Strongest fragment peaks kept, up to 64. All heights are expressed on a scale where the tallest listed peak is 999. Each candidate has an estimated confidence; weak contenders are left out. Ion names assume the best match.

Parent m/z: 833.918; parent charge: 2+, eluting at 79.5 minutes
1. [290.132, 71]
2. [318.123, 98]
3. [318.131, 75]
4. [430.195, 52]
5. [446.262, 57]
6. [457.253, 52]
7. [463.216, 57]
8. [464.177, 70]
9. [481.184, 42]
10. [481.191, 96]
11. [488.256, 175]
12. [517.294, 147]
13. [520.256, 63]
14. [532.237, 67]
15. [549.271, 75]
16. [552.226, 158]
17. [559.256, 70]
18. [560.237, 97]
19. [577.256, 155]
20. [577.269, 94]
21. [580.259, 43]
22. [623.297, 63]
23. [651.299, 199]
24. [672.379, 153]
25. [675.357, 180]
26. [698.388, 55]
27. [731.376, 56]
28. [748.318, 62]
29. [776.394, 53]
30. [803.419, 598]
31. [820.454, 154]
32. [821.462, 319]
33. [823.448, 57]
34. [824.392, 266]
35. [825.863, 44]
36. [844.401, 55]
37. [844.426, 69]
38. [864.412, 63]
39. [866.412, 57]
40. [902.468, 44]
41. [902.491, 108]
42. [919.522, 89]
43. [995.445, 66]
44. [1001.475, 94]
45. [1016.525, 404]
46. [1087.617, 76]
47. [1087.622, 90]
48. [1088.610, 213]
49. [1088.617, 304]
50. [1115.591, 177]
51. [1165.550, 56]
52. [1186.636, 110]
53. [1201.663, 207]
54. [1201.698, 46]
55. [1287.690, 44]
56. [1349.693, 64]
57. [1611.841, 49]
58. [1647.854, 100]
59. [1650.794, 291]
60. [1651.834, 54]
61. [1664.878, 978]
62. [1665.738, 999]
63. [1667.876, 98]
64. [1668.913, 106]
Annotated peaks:
- y4+, 488.256
- y6+, 672.379
- y7+, 803.419
- y8+, 902.491
- y9+, 1016.525
- y10+, 1115.591
- y11+, 1186.636
- y12+, 1349.693
- y12++, 675.357
- b2+, 318.123
- b3+, 481.191
- b4+, 552.226
- b5+, 651.299
- b7+, 864.412
- b8+, 995.445
- b6-NH3+, 748.318
- a2+, 290.132
- a5+, 623.297
Best match: WMYAVNVMALQQGR, confident, 99%
Modifications: none
Molecular formula: C74H115N21O19S2
Intensity explained: 31%
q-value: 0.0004
Peptide ends: one end was not made by the enzyme

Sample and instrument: The proteins had been digested by trypsin. Acquisition instrument: timsTOF HT.